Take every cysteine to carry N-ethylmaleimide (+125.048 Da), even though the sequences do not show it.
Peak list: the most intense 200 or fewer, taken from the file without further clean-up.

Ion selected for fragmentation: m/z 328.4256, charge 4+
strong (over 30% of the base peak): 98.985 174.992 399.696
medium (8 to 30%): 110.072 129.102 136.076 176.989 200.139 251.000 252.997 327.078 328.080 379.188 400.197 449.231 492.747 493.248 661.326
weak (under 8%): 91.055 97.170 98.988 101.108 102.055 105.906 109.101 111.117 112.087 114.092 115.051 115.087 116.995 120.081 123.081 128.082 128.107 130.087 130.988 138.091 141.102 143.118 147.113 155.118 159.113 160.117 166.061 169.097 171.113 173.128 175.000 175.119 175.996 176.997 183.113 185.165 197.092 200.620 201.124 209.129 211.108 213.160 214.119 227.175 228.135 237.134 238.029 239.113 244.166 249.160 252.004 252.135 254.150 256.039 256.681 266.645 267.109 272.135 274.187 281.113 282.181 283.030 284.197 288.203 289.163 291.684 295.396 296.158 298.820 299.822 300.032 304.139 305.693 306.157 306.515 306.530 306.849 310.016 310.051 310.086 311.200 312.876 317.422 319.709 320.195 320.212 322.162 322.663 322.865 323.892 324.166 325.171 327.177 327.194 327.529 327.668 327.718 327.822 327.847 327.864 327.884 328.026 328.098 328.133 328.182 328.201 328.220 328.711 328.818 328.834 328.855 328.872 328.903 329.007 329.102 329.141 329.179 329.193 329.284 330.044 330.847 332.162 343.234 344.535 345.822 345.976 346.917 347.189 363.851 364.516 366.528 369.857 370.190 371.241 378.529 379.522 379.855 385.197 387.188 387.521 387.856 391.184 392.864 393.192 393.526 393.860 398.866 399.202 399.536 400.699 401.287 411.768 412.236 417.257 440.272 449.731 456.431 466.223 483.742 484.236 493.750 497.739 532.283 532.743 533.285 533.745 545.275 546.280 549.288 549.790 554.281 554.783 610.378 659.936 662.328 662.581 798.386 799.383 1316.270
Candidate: VNLSVHEDKNR - firm, 99%
PTMs: none
Chemical formula: C54H91N19O19
Precursor error: -0.4 ppm
Backbone bonds with an ion: 9 of 10
Neutral mass: 1309.673 Da
Order not fixed by the main ion series: V1-N2
Fragment annotation: 175.119 is y(1) +R | 289.163 is y(2) +N | 417.257 is y(3) +K | 209.129 is y(3)++ | 532.283 is y(4) +D | 266.645 is y(4)++ | 661.326 is y(5) +E | 798.386 is y(6) +H | 399.696 is y(6)++ | 449.231 is y(7)++ +V | 299.822 is y(7)+++ | 492.747 is y(8)++ +S | 549.288 is y(9)++ +L | 366.528 is y(9)+++ | 214.119 is b(2) +VN | 272.135 is y(2)-NH3 | 200.620 is y(3)-NH3++ | 322.162 is y(5)-H2O++ | 391.184 is y(6)-NH3++ | 483.742 is y(8)-H2O++ | 484.236 is y(8)-NH3++ | 197.092 is b(2)-NH3 | 324.166 is p-NH3++++ | 101.108 is imm(K) | 102.055 is imm(E) | 110.072 is imm(H) | 112.087 is imm(R-NH3) | 322.663 is y(5)-H2O++ 13C | 400.197 is y(6)++ 13C | 400.699 is y(6)++ 13C2 | 449.731 is y(7)++ 13C | 493.248 is y(8)++ 13C | 493.750 is y(8)++ 13C2 | 533.285 is y(4) 13C | 549.790 is y(9)++ 13C | 662.328 is y(5) 13C | 799.383 is y(6) 13C

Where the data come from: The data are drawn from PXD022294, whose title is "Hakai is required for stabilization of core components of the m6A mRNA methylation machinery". Origin (species): Drosophila melanogaster. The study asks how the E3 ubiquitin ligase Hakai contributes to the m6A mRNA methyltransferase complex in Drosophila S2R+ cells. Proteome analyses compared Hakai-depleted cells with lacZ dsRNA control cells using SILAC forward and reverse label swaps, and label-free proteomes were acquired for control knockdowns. Protease: trypsin. Fragmentation: HCD; instrument: Q Exactive Plus.